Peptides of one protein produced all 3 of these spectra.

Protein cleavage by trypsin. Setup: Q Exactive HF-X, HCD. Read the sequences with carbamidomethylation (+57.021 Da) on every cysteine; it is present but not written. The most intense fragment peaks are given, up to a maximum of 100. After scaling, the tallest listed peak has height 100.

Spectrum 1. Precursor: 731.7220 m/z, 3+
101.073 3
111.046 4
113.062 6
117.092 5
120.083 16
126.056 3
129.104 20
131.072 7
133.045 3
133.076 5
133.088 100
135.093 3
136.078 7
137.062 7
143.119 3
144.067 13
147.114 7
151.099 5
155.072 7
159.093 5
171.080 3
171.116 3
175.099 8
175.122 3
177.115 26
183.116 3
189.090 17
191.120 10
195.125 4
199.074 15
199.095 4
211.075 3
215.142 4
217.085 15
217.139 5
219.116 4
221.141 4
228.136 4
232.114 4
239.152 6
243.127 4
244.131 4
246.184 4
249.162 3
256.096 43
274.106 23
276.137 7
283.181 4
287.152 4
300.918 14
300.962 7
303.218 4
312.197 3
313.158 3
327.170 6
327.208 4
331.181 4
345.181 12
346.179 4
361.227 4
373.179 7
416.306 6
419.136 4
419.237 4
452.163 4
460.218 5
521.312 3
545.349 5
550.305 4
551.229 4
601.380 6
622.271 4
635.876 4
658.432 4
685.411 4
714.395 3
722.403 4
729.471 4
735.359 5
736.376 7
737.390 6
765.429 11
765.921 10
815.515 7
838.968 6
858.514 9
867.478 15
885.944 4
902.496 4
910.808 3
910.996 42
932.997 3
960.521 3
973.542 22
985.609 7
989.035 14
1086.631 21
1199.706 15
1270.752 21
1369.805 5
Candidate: DTGVSGFCVALLDEALELRK 99%
Ions assigned:
147.114 → y1
303.218 → y2
416.306 → y3
545.349 → y4
658.432 → y5
729.471 → y6
858.514 → y7
973.542 → y8
1086.631 → y9
1199.706 → y10
1270.752 → y11
635.876 → y11^2
1369.805 → y12
685.411 → y12^2
765.429 → y13^2
838.968 → y14^2
867.478 → y15^2
910.996 → y16^2
960.521 → y17^2
989.035 → y18^2
217.085 → b2
274.106 → b3
373.179 → b4
460.218 → b5
129.104 → y1-H2O
902.496 → y16-NH3^2
199.074 → b2-H2O
256.096 → b3-H2O
189.090 → a2
345.181 → a4
143.119 → int(VA-CO)
171.116 → int(VA)
244.131 → int(GVS)
452.163 → int(SGFC)
120.083 → immonium F
133.045 → immonium C(cam)

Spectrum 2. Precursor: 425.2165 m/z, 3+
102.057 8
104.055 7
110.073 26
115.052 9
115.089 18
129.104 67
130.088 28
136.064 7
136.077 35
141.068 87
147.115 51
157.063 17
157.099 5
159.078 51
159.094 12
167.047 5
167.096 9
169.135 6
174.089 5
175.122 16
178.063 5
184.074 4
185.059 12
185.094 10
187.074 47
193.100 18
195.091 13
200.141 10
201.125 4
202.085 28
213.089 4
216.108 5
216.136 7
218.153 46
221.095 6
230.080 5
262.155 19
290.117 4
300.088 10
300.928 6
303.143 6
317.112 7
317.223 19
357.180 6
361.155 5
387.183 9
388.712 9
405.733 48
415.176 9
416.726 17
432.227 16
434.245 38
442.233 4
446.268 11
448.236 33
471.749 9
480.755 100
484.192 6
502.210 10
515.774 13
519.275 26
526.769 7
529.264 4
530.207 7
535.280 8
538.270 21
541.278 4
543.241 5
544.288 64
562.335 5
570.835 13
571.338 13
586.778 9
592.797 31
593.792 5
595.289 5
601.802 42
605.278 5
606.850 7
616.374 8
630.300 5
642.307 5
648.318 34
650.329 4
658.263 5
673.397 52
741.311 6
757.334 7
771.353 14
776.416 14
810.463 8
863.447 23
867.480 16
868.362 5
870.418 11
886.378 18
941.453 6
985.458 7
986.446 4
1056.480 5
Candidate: ADGYGHGAVEVAK 99%
Ions assigned:
147.115 → y1
218.153 → y2
317.223 → y3
446.268 → y4
616.374 → y6
673.397 → y7
810.463 → y8
405.733 → y8^2
867.480 → y9
434.245 → y9^2
515.774 → y10^2
544.288 → y11^2
601.802 → y12^2
187.074 → b2
658.263 → b7
1056.480 → b11
129.104 → y1-H2O
130.088 → y1-NH3
200.141 → y2-H2O
201.125 → y2-NH3
535.280 → y11-H2O^2
592.797 → y12-H2O^2
159.078 → a2
357.180 → int(GAVE)
415.176 → int(GYGH)
102.057 → immonium E
110.073 → immonium H
136.077 → immonium Y
Likely co-fragmented peptide: SNDPSKEAWSR, charge 3, m/z 426.21; its peaks: y1 175.122, b2 202.085, y2 262.155, b3 317.112, y3 448.236, y4 519.275, y5 648.318, y6 776.416, y7 863.447

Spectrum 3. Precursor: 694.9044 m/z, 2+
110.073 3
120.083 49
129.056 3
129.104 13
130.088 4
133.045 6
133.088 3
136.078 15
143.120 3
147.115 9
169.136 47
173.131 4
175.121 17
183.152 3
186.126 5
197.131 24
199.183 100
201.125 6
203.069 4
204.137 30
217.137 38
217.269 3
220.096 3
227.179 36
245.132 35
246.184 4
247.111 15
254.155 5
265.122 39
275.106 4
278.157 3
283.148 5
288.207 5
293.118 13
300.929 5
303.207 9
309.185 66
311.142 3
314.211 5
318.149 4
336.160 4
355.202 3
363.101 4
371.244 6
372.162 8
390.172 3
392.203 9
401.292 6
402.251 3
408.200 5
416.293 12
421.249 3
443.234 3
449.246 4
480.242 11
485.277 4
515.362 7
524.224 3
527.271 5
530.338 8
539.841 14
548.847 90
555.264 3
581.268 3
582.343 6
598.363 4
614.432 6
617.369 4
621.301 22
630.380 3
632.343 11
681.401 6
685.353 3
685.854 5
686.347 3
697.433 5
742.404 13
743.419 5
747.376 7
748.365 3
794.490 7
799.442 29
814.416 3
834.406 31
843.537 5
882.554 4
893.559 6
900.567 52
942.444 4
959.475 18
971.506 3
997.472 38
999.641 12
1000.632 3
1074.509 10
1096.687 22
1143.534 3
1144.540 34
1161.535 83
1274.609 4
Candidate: EYPVGTQVVLVGK 99%
Ions assigned:
147.115 → y1
204.137 → y2
303.207 → y3
416.293 → y4
515.362 → y5
614.432 → y6
843.537 → y8
900.567 → y9
999.641 → y10
1096.687 → y11
548.847 → y11^2
630.380 → y12^2
293.118 → b2
390.172 → b3
129.104 → y1-H2O
130.088 → y1-NH3
186.126 → y2-H2O
882.554 → y9-H2O
539.841 → y11-H2O^2
275.106 → b2-H2O
372.162 → b3-H2O
265.122 → a2
254.155 → int(PVG)
355.202 → int(PVGT)
136.078 → immonium Y
Likely co-fragmented peptide: IISDCGPDELLR, charge 2, m/z 694.36; its peaks: y1 175.121, b2 227.179, y2 288.207, b3 314.211, y3 401.292, y4 530.338, y7 799.442, y8 959.475, y9 1074.509, y10 1161.535

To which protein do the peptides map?
Alanine racemase (CKN69_09010, A0A7Z8CZR9, Carnobacterium divergens).

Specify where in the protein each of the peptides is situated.
ADGYGHGAVEVAK (41-53), DTGVSGFCVALLDEALELRK (57-76), EYPVGTQVVLVGK (323-335).

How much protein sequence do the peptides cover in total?
Residues covered: 46; residues in the protein: 370; coverage: 12%.